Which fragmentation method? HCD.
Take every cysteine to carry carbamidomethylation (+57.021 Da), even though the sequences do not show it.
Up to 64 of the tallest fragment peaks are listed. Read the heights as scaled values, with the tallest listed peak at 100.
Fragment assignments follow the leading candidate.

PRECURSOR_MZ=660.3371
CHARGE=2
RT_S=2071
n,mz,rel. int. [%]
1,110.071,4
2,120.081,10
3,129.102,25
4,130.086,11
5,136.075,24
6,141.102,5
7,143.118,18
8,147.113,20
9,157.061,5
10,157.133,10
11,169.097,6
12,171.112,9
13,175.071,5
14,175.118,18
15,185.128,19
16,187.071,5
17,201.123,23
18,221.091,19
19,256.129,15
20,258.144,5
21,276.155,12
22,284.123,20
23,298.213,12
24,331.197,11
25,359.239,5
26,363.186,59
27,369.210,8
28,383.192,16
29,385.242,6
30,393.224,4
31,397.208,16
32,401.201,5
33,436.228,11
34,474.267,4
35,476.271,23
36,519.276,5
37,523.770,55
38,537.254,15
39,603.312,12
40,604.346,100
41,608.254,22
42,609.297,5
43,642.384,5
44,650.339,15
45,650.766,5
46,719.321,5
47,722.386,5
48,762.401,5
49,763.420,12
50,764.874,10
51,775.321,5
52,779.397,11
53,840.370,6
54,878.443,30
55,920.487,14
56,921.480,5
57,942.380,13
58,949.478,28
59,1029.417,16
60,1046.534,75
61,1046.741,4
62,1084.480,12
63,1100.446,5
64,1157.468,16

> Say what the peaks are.
y1-H2O 129.102, y1-NH3 130.086, y1 147.113, b2-H2O 157.061, b2 175.071, b3-H2O 256.129, internal-PAD 284.123, y3 363.186, internal-VPAD 383.192, internal-PADI 397.208, y10++ 523.770, y5 537.254, y6 650.339, y7 763.420, y8 878.443, y9 949.478, y10 1046.534

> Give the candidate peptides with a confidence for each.
SSVPADIISSTDK
Confidence: 0.99
Other contenders: none